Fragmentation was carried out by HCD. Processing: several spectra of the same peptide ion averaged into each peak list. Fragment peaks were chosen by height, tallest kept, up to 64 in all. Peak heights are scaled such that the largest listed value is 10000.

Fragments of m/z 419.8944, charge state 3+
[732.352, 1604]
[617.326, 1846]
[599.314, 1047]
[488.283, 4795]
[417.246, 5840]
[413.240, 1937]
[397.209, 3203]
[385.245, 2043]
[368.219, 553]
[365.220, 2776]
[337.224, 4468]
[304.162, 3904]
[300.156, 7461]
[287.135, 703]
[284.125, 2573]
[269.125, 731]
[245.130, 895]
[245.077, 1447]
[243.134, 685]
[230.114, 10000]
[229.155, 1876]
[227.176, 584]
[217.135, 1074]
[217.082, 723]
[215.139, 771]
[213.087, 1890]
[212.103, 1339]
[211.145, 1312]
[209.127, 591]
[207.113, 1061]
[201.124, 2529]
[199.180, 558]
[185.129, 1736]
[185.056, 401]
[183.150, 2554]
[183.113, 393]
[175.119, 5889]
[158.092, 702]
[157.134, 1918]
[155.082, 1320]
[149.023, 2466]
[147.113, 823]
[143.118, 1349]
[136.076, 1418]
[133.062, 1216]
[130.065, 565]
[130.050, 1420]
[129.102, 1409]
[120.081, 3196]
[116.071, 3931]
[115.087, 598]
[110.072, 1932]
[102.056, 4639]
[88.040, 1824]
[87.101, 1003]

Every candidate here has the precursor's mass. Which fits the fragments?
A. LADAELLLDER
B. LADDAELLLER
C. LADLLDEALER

LADLLDEALER, listed as C.

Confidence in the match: secure
Assignments:
- imm(D), 88.04
- imm(E), 102.06
- a2, 157.13
- y1-17, 158.09
- y1, 175.12
- b2, 185.13
- y3^2+, 209.13
- y2-17, 287.14
- b3, 300.16
- y2, 304.16
- a4, 385.25
- b4, 413.24
- y3, 417.25
- y4, 488.28
- y5-18, 599.31
- y5, 617.33
- y6, 732.35